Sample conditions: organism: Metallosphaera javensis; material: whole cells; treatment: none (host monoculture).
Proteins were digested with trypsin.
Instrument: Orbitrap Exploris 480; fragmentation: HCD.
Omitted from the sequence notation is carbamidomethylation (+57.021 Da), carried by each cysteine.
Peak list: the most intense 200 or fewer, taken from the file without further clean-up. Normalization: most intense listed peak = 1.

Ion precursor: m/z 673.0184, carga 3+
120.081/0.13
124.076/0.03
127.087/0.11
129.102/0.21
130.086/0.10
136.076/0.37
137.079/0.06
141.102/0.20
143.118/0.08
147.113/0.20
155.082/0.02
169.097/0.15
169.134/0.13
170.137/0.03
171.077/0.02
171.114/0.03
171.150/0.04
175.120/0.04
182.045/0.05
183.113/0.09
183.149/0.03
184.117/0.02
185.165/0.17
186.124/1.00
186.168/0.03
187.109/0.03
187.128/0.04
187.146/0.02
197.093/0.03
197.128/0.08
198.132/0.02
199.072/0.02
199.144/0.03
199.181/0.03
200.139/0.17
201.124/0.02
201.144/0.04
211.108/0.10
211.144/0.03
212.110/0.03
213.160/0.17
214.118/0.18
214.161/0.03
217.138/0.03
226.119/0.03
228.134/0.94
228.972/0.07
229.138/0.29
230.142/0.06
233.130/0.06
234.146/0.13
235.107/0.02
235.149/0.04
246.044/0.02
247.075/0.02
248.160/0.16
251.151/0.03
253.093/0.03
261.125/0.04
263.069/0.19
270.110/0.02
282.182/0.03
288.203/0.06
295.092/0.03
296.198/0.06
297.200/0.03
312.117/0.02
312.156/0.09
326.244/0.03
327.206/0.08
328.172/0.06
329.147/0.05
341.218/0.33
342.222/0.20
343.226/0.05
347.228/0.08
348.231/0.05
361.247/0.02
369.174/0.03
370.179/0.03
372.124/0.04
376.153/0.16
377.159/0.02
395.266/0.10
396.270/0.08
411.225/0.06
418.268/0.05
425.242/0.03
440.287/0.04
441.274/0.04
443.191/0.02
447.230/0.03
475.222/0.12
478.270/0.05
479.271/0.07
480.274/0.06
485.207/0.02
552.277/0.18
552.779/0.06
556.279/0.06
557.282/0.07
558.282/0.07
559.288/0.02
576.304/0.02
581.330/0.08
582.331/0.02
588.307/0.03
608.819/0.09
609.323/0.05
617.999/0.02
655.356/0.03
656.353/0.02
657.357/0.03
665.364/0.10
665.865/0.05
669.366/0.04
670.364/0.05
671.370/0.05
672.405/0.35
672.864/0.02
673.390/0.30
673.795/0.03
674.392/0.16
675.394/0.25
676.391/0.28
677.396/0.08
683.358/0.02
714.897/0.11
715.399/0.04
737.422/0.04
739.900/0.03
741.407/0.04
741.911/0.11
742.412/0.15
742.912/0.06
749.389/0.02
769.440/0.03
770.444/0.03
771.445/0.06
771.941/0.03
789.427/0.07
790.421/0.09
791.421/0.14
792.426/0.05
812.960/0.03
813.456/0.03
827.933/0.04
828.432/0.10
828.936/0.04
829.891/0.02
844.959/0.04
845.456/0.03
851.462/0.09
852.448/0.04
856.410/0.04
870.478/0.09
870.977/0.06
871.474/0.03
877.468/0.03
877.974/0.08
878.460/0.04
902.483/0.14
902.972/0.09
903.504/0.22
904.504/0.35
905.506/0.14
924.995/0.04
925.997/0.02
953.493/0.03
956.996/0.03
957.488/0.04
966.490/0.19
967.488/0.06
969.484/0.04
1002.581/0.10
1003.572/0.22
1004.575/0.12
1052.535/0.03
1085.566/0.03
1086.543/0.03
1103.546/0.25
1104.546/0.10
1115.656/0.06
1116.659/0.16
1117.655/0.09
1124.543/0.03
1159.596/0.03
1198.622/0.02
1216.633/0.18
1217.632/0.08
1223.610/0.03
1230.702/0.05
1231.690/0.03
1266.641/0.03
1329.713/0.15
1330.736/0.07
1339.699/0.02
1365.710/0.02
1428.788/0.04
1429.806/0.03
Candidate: NVDM[Oxidation]LVILHDNGVYGLTK
How sure: 99%
Not ruled out: none
Modifications: oxidation on M4 | Formula: C89H145N23O28S | Calculated mass: 2016.0350 Da | Mass error: -0.8 ppm | Intensity explained: 31% | Cleavages seen: 15 of 17 | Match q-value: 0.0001 | Measured neutral mass: 2016.033 Da
Peak assignments:
129.102	y1-18
130.086	y1-17
136.076	immonium Y
137.079	immonium Y+i
147.113	y1
186.124	a2
187.128	a2+i
197.093	b2-17
201.124	y4-17^2
214.118	b2
248.160	y2
312.117	b3-17
326.244	LVI internal
329.147	b3
361.247	y3
376.153	DM[Oxidation]L internal
377.159	DM[Oxidation]L internal+i
418.268	y4
475.222	VDM[Oxidation]L internal
552.277	y10^2
552.779	y10^2+i
581.330	y5
582.331	y5+i
608.819	y11^2
609.323	y11^2+i
665.364	y12^2
665.865	y12^2+i
714.897	y13^2
715.399	y13^2+i
737.422	y7
771.445	y14^2
771.941	y14^2+i
812.960	y15-64^2
813.456	y15-64^2+i
844.959	y15^2
845.456	y15^2+i
851.462	y8
902.483	y16^2
966.490	y9
967.488	y9+i
1103.546	y10
1104.546	y10+i
1198.622	y11-18
1216.633	y11
1217.632	y11+i
1329.713	y12
1428.788	y13